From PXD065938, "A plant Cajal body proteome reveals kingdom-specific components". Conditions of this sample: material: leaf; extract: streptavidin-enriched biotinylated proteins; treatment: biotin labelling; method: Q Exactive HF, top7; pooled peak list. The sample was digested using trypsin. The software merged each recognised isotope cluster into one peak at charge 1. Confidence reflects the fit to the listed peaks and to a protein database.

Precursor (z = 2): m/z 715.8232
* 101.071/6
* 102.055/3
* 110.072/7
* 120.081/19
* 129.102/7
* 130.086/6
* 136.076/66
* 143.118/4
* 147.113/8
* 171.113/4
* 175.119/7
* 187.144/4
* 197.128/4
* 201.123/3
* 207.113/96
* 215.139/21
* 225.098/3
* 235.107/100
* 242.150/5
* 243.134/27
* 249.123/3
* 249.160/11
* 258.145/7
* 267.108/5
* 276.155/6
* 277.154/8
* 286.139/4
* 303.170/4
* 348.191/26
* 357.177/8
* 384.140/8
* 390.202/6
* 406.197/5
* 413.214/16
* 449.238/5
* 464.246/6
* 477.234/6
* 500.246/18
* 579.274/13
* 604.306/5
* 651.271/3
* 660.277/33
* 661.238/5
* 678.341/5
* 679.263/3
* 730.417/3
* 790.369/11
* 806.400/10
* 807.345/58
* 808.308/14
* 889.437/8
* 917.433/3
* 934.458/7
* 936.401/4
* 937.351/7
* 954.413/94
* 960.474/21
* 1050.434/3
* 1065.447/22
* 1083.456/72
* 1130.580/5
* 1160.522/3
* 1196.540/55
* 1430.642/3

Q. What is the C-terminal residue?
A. It is lysine (K).

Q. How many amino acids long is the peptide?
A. It has 11 residues.

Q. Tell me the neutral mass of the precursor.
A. Evaluating 2 × (m/z − 1.00728) gives 1429.632 Da.

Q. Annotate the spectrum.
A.
102.055	Imm-E
110.072	Imm-H
120.081	Imm-F
129.102	y1-H2O
130.086	y1-NH3
136.076	Imm-Y
147.113	y1
207.113	a2
215.139	internal-LE-CO
225.098	internal-SH
235.107	b2
243.134	internal-LE
249.160	internal-YL-CO
258.145	y2-H2O
267.108	internal-HE
276.155	y2
277.154	internal-YL
348.191	b3
390.202	internal-LEF
406.197	internal-YLE
413.214	y3
449.238	a4
477.234	b4
500.246	y4
660.277	y5
807.345	y6
936.401	y7-H2O
954.413	y7
1065.447	y8-H2O
1083.456	y8
1196.540	y9
1430.642	precursor

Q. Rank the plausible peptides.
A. AYLEFFC(+57.02)SHEK, 99%

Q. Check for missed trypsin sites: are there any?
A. Missed sites: 0.

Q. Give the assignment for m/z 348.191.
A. Identity of m/z 348.191: b3 - the first 3 residues (AYL), charge 1+.

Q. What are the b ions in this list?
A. b2, b3 and b4.